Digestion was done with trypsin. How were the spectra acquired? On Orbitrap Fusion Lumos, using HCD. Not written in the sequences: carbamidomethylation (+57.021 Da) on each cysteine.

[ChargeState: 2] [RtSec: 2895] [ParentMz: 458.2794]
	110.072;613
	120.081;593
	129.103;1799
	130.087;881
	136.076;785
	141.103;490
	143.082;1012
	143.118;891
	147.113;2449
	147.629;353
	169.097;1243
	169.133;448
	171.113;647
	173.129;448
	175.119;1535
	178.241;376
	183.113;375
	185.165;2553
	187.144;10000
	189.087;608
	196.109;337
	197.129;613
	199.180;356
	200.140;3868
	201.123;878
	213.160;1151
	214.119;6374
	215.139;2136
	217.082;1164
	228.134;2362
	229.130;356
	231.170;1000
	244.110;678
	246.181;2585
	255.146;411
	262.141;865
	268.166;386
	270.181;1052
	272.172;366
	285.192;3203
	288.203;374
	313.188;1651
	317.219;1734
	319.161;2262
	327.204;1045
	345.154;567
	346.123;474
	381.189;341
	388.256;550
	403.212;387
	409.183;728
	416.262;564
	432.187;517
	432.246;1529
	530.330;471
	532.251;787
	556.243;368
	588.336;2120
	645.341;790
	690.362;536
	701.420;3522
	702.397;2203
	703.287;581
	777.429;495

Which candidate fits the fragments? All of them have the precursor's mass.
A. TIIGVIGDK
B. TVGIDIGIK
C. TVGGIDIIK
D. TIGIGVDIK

It is A, TIIGVIGDK. A count of matched b and y ions gives 7 for A, 3 for B, 2 for C and 3 for D.

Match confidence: 99%
What each peak is: 129.103 = y1-H2O; 130.087 = y1-NH3; 147.113 = y1; 187.144 = a2; 197.129 = b2-H2O; 215.139 = b2; 262.141 = y2; 270.181 = int IGV; 319.161 = y3; 327.204 = int GVIG; 432.246 = y4; 588.336 = y6; 701.420 = y7